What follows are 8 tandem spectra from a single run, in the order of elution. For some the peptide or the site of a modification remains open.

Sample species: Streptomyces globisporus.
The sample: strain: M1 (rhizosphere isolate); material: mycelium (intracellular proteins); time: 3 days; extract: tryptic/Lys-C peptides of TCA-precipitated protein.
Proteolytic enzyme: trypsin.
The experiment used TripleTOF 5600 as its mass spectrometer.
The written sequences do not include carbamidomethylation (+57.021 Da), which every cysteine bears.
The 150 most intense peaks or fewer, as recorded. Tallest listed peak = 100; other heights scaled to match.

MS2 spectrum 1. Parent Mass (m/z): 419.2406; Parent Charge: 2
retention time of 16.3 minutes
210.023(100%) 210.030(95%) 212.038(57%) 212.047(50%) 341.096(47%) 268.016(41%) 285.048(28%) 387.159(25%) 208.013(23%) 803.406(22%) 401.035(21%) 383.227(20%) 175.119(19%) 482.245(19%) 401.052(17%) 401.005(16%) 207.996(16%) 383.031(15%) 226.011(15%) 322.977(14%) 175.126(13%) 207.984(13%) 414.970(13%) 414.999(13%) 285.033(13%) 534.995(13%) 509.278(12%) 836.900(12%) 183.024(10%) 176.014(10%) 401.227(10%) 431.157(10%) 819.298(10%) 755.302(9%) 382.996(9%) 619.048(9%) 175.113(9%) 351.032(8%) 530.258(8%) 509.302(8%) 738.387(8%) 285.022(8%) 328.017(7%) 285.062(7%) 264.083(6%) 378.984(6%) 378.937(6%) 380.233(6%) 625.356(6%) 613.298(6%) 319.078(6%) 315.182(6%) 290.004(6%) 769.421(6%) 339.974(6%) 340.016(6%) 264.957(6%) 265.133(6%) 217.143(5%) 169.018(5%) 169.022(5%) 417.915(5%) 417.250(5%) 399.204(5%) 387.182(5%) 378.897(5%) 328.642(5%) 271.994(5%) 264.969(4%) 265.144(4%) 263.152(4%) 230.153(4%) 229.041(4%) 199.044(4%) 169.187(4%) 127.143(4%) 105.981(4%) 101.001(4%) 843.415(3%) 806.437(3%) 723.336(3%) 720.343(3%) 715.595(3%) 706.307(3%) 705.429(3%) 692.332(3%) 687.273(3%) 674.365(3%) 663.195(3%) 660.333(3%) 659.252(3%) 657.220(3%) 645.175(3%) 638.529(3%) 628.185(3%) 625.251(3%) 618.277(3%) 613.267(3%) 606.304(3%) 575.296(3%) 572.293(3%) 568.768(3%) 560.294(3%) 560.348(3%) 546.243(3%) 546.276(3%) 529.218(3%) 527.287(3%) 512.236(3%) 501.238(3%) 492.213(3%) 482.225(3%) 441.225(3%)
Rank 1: no confident match
Measured neutral mass: 836.467 Da

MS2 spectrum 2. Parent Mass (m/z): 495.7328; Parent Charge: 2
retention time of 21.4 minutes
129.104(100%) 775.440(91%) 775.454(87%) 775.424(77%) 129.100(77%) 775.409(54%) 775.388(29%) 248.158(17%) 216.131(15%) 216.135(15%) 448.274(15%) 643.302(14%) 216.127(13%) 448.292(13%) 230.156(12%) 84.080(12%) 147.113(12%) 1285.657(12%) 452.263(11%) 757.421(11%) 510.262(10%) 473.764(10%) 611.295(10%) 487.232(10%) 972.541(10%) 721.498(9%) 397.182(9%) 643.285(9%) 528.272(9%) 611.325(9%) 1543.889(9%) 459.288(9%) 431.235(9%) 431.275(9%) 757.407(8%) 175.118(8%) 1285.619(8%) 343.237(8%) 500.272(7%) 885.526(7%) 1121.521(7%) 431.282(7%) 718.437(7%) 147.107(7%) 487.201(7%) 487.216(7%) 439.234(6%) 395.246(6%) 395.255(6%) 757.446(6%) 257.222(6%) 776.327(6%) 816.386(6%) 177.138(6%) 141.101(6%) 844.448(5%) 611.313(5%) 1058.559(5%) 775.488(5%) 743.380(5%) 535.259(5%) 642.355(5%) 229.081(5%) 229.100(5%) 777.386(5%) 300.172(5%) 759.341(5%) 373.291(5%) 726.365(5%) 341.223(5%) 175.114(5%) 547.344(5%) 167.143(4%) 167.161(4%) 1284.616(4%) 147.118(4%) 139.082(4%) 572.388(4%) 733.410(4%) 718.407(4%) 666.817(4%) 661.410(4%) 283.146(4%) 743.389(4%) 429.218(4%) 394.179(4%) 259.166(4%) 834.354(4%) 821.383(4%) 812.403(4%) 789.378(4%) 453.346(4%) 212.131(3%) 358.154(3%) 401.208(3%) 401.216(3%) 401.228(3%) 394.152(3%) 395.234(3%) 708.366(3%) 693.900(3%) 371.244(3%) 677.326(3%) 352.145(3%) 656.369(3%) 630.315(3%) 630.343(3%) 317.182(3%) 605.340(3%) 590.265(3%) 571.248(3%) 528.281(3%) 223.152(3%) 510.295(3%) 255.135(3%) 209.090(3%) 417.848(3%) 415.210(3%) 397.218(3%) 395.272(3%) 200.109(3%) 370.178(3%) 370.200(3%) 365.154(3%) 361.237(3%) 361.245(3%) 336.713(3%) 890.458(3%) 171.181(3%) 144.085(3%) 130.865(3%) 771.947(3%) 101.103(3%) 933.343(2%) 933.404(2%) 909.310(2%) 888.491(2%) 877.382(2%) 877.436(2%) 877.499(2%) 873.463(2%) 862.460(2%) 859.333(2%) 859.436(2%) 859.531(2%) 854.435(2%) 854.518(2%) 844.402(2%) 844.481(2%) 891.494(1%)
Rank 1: unassigned
Measured neutral mass: 989.451 Da

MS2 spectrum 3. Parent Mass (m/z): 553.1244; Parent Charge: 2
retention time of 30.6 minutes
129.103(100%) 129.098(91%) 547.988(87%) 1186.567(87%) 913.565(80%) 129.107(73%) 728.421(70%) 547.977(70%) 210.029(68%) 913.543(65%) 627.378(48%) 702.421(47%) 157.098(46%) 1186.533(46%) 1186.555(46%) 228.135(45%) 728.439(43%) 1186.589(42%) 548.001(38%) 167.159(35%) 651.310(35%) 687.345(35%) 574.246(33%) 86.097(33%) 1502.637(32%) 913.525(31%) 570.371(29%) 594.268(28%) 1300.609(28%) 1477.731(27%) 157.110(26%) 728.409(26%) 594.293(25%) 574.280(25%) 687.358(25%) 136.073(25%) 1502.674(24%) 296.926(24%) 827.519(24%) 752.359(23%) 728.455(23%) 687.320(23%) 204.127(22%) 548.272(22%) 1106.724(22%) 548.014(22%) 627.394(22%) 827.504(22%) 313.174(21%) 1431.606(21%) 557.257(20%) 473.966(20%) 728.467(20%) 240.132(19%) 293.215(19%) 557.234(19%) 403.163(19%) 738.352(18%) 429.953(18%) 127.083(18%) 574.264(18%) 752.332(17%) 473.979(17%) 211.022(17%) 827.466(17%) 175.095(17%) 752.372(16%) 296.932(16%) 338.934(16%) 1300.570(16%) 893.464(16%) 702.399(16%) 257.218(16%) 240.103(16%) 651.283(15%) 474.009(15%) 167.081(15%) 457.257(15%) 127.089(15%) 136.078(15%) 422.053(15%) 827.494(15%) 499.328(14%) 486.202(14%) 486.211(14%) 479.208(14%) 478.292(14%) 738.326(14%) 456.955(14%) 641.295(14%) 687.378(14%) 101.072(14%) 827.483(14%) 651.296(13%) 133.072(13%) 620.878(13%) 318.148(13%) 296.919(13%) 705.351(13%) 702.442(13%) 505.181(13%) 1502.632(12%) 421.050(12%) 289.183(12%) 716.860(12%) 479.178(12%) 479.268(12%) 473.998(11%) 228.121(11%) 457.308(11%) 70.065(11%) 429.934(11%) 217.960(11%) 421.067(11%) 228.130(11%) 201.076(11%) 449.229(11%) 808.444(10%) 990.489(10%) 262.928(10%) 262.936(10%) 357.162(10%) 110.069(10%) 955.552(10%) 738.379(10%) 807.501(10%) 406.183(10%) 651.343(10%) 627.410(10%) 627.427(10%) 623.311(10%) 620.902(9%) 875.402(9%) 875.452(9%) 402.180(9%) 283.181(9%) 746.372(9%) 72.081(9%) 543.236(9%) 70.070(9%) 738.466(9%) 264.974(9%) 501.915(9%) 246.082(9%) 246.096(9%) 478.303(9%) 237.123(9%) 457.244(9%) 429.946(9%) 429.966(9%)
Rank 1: unidentified
Measured neutral mass: 1104.234 Da

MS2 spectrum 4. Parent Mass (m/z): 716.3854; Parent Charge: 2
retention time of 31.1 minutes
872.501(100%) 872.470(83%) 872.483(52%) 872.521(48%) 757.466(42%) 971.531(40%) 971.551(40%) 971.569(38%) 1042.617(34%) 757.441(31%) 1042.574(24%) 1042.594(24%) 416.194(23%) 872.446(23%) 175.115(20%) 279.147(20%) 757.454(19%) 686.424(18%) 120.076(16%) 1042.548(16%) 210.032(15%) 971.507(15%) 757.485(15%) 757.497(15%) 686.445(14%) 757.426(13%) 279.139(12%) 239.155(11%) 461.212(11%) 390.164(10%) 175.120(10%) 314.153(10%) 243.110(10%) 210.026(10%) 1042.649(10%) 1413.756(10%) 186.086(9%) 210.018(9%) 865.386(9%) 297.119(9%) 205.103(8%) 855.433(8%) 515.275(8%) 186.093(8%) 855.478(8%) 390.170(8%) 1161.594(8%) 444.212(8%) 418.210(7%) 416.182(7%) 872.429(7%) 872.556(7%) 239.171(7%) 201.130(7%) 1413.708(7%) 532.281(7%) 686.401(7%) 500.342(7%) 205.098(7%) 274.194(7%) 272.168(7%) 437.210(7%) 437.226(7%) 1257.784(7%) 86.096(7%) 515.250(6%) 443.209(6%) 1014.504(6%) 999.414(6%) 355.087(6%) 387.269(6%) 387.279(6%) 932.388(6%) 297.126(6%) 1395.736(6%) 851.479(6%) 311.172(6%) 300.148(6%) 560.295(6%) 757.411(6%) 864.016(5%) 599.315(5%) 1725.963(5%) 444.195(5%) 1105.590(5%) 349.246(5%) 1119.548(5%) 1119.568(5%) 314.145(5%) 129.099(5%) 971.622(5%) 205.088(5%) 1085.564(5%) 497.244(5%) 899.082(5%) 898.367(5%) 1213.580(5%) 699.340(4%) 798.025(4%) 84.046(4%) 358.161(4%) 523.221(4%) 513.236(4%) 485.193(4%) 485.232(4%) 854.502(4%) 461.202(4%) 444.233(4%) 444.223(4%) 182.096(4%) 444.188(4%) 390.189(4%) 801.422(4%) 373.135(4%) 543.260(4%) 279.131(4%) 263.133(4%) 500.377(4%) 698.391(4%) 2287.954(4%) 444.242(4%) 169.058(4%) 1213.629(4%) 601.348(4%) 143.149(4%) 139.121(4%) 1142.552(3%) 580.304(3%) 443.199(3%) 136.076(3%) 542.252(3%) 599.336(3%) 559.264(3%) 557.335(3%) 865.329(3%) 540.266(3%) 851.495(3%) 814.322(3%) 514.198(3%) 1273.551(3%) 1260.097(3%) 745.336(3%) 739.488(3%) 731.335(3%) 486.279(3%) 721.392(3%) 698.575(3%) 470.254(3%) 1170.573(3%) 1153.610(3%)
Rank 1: not identified
Measured neutral mass: 1430.756 Da

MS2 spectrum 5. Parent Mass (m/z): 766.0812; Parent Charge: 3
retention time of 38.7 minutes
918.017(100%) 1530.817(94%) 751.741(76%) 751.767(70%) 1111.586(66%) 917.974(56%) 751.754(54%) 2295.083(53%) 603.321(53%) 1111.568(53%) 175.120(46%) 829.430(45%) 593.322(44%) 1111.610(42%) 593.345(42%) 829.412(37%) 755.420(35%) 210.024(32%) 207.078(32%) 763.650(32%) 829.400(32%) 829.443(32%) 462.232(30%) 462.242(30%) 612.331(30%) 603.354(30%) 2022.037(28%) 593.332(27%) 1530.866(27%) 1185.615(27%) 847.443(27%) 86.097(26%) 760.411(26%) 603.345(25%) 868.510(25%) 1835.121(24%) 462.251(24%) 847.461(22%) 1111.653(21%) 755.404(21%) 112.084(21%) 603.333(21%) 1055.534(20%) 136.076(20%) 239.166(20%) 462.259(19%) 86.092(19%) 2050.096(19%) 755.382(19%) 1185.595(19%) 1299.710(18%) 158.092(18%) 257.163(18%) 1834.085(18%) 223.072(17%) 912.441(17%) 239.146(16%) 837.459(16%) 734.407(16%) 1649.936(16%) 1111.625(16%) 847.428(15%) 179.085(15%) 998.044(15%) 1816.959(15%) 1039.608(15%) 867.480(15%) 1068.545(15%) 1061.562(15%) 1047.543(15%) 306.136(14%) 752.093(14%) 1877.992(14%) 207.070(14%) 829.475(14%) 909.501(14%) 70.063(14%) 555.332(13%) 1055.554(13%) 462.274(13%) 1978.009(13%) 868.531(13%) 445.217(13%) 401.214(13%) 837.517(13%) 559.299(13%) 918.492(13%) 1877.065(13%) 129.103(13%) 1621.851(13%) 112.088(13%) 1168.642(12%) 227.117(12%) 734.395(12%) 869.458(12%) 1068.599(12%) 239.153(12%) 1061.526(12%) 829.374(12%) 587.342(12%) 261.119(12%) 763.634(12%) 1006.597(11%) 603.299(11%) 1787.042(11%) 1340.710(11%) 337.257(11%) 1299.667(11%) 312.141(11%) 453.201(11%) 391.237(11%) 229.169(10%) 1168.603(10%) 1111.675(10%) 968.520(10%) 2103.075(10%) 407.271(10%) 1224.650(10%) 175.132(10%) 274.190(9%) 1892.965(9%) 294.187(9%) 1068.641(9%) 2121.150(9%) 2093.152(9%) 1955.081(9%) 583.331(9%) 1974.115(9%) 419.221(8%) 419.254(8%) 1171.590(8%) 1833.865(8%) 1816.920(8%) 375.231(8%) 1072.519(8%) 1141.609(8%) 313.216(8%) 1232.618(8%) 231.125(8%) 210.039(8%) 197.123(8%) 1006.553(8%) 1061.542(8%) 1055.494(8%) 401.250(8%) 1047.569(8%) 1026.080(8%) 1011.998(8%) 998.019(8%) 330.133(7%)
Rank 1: unknown
Measured neutral mass: 2295.222 Da

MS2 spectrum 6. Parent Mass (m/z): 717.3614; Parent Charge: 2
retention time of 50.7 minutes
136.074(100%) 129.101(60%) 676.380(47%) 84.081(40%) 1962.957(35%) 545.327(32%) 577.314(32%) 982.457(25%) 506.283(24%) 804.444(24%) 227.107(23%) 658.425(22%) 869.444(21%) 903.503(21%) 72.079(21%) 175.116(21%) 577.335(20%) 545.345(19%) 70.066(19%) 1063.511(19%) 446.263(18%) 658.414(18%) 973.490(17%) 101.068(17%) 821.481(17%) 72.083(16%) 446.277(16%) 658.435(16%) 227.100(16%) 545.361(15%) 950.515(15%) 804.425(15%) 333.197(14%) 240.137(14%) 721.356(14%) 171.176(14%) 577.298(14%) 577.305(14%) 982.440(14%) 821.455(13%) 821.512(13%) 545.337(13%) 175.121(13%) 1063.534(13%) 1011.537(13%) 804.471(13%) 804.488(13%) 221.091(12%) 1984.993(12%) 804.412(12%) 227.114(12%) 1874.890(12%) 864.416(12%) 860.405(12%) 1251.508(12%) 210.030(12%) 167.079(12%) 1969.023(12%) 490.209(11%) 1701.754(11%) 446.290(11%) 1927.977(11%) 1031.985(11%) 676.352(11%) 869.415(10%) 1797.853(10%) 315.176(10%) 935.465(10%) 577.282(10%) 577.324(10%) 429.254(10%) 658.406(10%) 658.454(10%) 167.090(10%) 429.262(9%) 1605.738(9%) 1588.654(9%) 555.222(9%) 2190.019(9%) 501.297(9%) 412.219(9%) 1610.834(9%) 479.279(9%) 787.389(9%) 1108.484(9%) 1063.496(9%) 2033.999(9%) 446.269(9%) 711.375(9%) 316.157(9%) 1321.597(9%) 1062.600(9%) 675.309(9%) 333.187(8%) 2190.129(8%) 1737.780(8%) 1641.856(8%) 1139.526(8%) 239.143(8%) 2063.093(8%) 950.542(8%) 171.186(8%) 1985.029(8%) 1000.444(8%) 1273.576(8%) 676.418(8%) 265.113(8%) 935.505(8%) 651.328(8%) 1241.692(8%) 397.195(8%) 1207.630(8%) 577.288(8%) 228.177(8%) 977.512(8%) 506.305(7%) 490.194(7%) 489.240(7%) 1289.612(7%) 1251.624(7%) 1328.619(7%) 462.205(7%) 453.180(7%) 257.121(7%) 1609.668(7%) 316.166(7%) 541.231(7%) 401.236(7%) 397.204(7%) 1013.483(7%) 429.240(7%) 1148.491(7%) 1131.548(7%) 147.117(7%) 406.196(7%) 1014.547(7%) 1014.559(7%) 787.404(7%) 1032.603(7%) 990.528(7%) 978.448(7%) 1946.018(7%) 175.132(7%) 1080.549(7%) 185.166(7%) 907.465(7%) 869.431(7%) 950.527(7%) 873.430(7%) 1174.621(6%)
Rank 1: no peptide assigned
Measured neutral mass: 1432.708 Da

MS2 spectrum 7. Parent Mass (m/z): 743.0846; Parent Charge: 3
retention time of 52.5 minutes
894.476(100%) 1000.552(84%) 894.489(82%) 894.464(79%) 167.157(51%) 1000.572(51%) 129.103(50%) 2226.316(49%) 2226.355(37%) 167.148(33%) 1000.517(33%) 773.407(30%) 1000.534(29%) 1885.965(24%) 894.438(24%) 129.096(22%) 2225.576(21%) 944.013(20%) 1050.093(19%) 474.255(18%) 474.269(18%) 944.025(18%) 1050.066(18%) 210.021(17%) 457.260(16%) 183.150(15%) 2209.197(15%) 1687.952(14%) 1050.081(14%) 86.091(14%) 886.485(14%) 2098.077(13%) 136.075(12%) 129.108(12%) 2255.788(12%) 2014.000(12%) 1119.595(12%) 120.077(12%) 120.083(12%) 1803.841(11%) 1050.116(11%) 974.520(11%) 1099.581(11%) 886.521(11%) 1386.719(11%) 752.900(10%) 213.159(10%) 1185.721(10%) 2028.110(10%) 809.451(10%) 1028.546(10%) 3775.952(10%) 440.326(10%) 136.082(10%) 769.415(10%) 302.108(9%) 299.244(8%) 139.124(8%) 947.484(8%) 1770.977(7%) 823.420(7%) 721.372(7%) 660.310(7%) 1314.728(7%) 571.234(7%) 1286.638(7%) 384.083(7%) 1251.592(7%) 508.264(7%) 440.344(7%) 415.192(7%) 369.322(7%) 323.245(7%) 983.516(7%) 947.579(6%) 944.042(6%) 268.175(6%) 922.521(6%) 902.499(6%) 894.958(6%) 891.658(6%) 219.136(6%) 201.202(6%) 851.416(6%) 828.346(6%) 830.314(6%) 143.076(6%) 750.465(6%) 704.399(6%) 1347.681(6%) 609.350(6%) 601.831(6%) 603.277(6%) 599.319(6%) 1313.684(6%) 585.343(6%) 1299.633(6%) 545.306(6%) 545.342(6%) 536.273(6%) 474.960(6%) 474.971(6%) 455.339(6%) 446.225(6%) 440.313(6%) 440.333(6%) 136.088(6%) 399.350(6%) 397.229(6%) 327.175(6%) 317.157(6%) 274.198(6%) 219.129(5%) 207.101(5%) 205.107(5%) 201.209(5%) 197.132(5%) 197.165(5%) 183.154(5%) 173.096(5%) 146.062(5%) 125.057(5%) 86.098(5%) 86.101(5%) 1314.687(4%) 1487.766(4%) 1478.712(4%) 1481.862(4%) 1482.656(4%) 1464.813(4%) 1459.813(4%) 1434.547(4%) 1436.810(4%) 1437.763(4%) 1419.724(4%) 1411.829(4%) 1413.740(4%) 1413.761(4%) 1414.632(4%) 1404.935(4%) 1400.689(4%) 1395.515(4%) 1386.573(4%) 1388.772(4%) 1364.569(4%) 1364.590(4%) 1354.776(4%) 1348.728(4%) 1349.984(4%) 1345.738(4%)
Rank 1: KVLVPADRIAYVEIGEPTTR (90%)
Calculated mass: 2226.2372 Da | Precursor error: -2.4 ppm | Share of listed intensity explained: 17% | Bond coverage: 8 of 19 | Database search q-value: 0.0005 | Measured neutral mass: 2226.232 Da
Fragment ions: 86.098 (L/I immonium); 136.075 (Y immonium); 323.245 (b3-H2O); 440.326 (b4); 474.269 (y4); 752.900 (y13²⁺); 773.407 (y7); 894.464 (y16²⁺); 894.958 (y16²⁺ 13C); 944.013 (y17²⁺); 983.516 (y9-H2O); 1000.552 (y18²⁺); 1050.081 (y19²⁺); 1348.728 (y12); 1436.810 (b13-H2O); 1487.766 (y13-NH3)

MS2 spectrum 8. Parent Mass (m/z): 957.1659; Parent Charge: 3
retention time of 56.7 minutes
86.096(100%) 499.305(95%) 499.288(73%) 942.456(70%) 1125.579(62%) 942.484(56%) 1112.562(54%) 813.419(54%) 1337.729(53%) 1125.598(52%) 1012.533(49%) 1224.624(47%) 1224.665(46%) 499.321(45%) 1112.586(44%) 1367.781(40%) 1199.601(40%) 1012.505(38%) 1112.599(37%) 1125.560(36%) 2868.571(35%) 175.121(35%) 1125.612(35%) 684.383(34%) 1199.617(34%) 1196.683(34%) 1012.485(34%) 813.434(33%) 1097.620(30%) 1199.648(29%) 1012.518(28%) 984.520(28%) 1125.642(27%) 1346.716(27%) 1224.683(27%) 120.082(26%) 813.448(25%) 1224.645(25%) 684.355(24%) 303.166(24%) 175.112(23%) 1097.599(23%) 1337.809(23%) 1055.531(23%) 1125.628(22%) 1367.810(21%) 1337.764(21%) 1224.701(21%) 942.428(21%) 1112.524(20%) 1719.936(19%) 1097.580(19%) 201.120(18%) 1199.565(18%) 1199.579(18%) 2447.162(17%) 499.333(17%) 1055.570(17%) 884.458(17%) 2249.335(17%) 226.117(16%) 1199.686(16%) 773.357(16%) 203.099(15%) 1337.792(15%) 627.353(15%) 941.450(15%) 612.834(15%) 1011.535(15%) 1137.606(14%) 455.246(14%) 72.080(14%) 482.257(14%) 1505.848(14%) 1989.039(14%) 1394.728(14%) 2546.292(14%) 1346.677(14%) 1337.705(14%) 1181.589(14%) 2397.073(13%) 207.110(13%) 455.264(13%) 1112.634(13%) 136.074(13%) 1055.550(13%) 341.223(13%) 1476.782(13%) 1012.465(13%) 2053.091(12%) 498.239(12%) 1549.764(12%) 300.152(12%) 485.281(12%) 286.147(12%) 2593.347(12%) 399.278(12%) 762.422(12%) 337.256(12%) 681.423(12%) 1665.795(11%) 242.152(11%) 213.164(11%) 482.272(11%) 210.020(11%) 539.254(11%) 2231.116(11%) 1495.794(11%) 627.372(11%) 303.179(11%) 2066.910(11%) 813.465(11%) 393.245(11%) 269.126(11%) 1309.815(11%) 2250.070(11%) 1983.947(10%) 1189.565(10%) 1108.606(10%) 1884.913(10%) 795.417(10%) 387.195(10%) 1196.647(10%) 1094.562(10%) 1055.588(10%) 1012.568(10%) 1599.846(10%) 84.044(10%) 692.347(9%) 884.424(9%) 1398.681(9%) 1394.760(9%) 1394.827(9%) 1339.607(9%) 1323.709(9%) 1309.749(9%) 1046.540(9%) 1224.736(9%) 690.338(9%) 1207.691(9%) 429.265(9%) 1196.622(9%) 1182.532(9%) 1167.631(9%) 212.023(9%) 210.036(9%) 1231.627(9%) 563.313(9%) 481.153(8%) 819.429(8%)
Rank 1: no reliable match
Measured neutral mass: 2868.476 Da